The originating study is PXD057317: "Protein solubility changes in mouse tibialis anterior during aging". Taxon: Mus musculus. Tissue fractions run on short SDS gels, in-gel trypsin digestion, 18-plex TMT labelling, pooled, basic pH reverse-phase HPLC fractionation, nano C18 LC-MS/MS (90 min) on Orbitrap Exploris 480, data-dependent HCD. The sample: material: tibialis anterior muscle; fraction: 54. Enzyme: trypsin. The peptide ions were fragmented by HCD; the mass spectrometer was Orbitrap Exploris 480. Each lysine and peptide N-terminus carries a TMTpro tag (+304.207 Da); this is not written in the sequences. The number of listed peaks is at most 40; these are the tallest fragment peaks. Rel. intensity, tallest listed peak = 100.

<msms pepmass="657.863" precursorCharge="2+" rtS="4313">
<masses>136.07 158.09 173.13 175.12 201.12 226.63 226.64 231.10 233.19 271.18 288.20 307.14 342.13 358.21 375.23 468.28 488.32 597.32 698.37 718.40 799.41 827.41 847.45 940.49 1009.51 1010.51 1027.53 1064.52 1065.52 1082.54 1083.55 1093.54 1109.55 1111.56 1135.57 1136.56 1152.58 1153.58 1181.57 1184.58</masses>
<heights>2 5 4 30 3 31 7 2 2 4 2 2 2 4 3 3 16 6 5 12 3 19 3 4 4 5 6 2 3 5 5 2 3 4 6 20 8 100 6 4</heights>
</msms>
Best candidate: YETELSLR, high, 99%
Molecular formula: C52[13C]7H96N12[15N]2O19 | Theoretical neutral mass: 1313.7152 Da | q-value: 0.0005
Identified fragments:
175.12	y(1)
827.41	b(4)
488.32	y(4)
718.40	y(6)
597.32	b(2)
1027.53	b(6)
158.09	y(1)-NH3
698.37	b(3)
358.21	y(3)-NH3
940.49	b(5)
271.18	y(2)-NH3
1009.51	b(6)-H2O
468.28	b(1)
847.45	y(7)
375.23	y(3)
799.41	a(4)
288.20	y(2)
136.07	imm(Y)